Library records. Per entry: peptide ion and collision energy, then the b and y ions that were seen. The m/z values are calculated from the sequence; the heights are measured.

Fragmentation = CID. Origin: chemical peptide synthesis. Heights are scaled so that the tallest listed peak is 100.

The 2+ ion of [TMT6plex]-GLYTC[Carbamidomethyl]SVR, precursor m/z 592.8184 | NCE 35
BEGIN PEAKS
175.119: 33 = y1
274.187: 11 = y2
287.192: 37 = b1
361.219: 15 = y3
393.184: 19 = y6++
400.276: 45 = b2
521.250: 15 = y4
563.339: 87 = b3
622.298: 31 = y5
664.387: 56 = b4
785.361: 53 = y6
824.417: 43 = b5
898.445: 17 = y7
911.449: 100 = b6
1010.518: 62 = b7
END PEAKS

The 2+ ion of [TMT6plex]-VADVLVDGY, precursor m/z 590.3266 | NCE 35
BEGIN PEAKS
182.081: 11 = y1
239.103: 13 = y2
329.239: 4 = b1
354.130: 49 = y3
400.276: 4 = b2
453.198: 18 = y4
515.303: 5 = b3
566.282: 15 = y5
614.371: 15 = b4
665.350: 2 = y6
727.455: 58 = b5
826.524: 100 = b6
851.415: 2 = y8
941.551: 24 = b7
998.572: 18 = b8
END PEAKS

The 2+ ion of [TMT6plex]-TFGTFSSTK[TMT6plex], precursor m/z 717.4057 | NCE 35
BEGIN PEAKS
331.218: 52 = b1
376.276: 57 = y1
450.255: 18 = y6++
477.323: 29 = y2
478.286: 34 = b2
535.308: 28 = b3
552.300: 2 = y8++
564.355: 46 = y3
636.355: 53 = b4
651.387: 80 = y4
783.424: 40 = b5
798.456: 66 = y5
870.456: 24 = b6
899.504: 34 = y6
956.525: 88 = y7
957.488: 37 = b7
1058.536: 21 = b8
1103.593: 100 = y8
END PEAKS

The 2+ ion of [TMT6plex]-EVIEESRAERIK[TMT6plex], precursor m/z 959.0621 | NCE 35
BEGIN PEAKS
359.213: 14 = b1
376.276: 14 = y1
458.281: 17 = b2
489.360: 11 = y2
536.795: 5 = b7++
544.841: 11 = y7++
571.365: 15 = b3
572.314: 3 = b8++
609.362: 9 = y8++
636.835: 3 = b9++
645.461: 45 = y3
673.883: 2 = y9++
700.408: 33 = b4
714.886: 24 = b10++
730.425: 4 = y10++
771.428: 31 = b11++
774.503: 5 = y4
779.959: 100 = y11++
829.450: 44 = b5
845.541: 24 = y5
916.482: 5 = b6
1001.642: 3 = y6
1072.584: 15 = b7
1088.674: 40 = y7
1143.621: 3 = b8
1217.716: 18 = y8
1272.663: 39 = b9
1346.759: 3 = y9
1428.764: 5 = b10
1459.843: 2 = y10
1541.849: 5 = b11
1558.911: 3 = y11
END PEAKS

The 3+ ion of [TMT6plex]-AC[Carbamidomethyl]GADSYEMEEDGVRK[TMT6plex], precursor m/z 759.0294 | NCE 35
BEGIN PEAKS
301.207: 5 = b1
344.737: 100 = y4++
376.276: 15 = y1
402.250: 13 = y5++
461.238: 4 = b2
466.772: 18 = y6++
518.259: 4 = b3
531.293: 8 = y7++
532.377: 5 = y2
589.297: 5 = b4
596.813: 16 = y8++
661.335: 3 = y9++
688.467: 16 = y4
704.323: 43 = b5
742.866: 7 = y10++
786.382: 71 = y11++
791.356: 9 = b6
803.494: 4 = y5
843.896: 4 = y12++
879.414: 3 = y13++
907.925: 8 = y14++
932.536: 2 = y6
950.406: 12 = b15++
954.419: 6 = b7
987.940: 26 = y15++
1061.579: 4 = y7
1083.461: 20 = b8
1192.619: 2 = y8
1214.502: 6 = b9
1343.545: 8 = b10
1472.587: 6 = b11
1587.614: 29 = b12
END PEAKS

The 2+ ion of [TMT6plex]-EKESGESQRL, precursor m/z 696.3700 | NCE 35
BEGIN PEAKS
380.706: 2 = b5++
416.262: 2 = y3
453.220: 3 = y8++
487.308: 14 = b2
488.743: 3 = b7++
503.294: 45 = y4
517.267: 2 = y9++
552.772: 7 = b8++
616.350: 41 = b3
630.823: 97 = b9++
632.336: 100 = y5
689.358: 3 = y6
703.382: 3 = b4
760.404: 3 = b5
776.390: 24 = y7
889.446: 33 = b6
905.432: 7 = y8
976.478: 3 = b7
1033.527: 2 = y9
1104.537: 3 = b8
END PEAKS

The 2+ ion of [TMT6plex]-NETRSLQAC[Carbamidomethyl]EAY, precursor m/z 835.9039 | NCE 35
BEGIN PEAKS
344.213: 4 = b1
465.764: 1 = b6++
473.256: 12 = b2
529.793: 10 = b7++
542.192: 2 = y4
565.312: 5 = b8++
574.303: 2 = b3
599.780: 6 = y10++
645.327: 19 = b9++
664.301: 6 = y11++
709.848: 100 = b10++
730.405: 4 = b4
745.367: 71 = b11++
817.437: 2 = b5
930.521: 5 = b6
1058.579: 9 = b7
1097.504: 2 = y9
1129.616: 7 = b8
1198.552: 18 = y10
1289.647: 1 = b9
1327.595: 3 = y11
1418.690: 1 = b10
END PEAKS

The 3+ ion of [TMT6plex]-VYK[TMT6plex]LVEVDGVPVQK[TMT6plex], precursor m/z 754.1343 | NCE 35
BEGIN PEAKS
329.239: 1 = b1
350.731: 7 = y4++
376.276: 4 = y1
425.284: 4 = b3++
481.826: 7 = b4++
504.334: 10 = y2
531.360: 10 = b5++
595.881: 18 = b6++
603.403: 3 = y3
645.415: 9 = b7++
700.456: 86 = y4
702.929: 46 = b8++
731.440: 56 = b9++
780.974: 100 = b10++
799.524: 2 = y5
856.545: 17 = y6
879.034: 3 = b12++
943.064: 2 = b13++
966.582: 3 = y13++
971.572: 5 = y7
1061.712: 1 = b5
1070.641: 4 = y8
1199.683: 3 = y9
1404.850: 2 = b8
1461.872: 1 = b9
1560.940: 6 = b10
END PEAKS

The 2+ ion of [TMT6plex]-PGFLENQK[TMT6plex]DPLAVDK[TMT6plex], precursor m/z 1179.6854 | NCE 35
BEGIN PEAKS
376.276: 17 = y1
491.303: 6 = y2
531.313: 4 = b3
590.371: 5 = y3
644.397: 4 = b4
661.408: 6 = y4
686.903: 2 = b8++
736.448: 1 = y9++
744.417: 19 = b9++
773.440: 6 = b5
774.492: 3 = y5
792.943: 1 = b10++
793.469: 3 = y10++
849.485: 4 = b11++
857.991: 1 = y11++
871.545: 89 = y6
885.004: 7 = b12++
887.482: 4 = b6
914.533: 1 = y12++
934.538: 4 = b13++
986.572: 6 = y7
988.067: 2 = y13++
992.051: 28 = b14++
1015.541: 5 = b7
1016.578: 2 = y14++
1343.830: 3 = y8
1372.799: 6 = b8
1471.888: 4 = y9
1487.826: 100 = b9
1585.931: 4 = y10
1697.963: 4 = b11
1714.974: 2 = y11
1769.000: 4 = b12
1828.058: 2 = y12
1868.068: 5 = b13
1983.095: 15 = b14
END PEAKS

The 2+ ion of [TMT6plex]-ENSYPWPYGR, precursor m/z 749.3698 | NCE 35
BEGIN PEAKS
232.140: 2 = y2
359.213: 23 = b1
395.204: 3 = y3
473.256: 20 = b2
492.257: 44 = y4
560.288: 42 = b3
678.336: 15 = y5
723.351: 93 = b4
775.389: 100 = y6
820.404: 18 = b5
938.452: 28 = y7
1006.483: 90 = b6
1025.484: 23 = y8
1103.536: 1 = b7
1139.527: 46 = y9
1266.599: 7 = b8
1323.621: 15 = b9
END PEAKS

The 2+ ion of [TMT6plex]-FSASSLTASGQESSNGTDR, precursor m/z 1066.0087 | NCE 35
BEGIN PEAKS
377.239: 28 = b1
448.215: 10 = y4
464.271: 46 = b2
497.215: 6 = y9++
535.308: 31 = b3
562.258: 8 = y5
604.761: 17 = y12++
622.340: 40 = b4
649.290: 14 = y6
709.372: 64 = b5
711.826: 1 = y14++
736.322: 81 = y7
822.456: 65 = b6
865.365: 28 = y8
877.893: 4 = y18++
923.504: 88 = b7
993.423: 7 = y9
994.541: 62 = b8
1050.445: 44 = y10
1081.573: 39 = b9
1137.477: 83 = y11
1138.594: 36 = b10
1208.514: 64 = y12
1266.653: 29 = b11
1309.562: 100 = y13
1395.695: 60 = b12
1422.646: 28 = y14
1482.727: 11 = b13
1509.678: 46 = y15
1569.759: 8 = b14
1596.710: 44 = y16
1667.747: 18 = y17
1683.802: 10 = b15
1754.779: 38 = y18
1841.871: 1 = b17
1956.898: 62 = b18
END PEAKS

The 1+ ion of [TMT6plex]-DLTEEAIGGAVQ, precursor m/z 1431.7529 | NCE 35
BEGIN PEAKS
458.281: 4 = b2
559.329: 9 = b3
688.371: 23 = b4
817.414: 66 = b5
888.451: 100 = b6
1001.535: 93 = b7
1058.557: 35 = b8
1087.563: 2 = y11
1115.578: 45 = b9
1186.615: 97 = b10
1285.684: 99 = b11
END PEAKS

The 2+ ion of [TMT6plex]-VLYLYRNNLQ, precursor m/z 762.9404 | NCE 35
BEGIN PEAKS
260.160: 3 = y2
329.239: 38 = b1
374.203: 1 = y3
442.323: 20 = b2
519.321: 9 = b6++
542.283: 2 = y8++
576.342: 10 = b7++
605.386: 26 = b3
633.364: 58 = b8++
644.347: 10 = y5
689.906: 100 = b9++
718.470: 28 = b4
807.411: 19 = y6
881.533: 17 = b5
920.495: 21 = y7
1037.635: 9 = b6
1083.558: 40 = y8
1151.677: 9 = b7
1196.642: 48 = y9
1265.720: 4 = b8
1378.804: 9 = b9
END PEAKS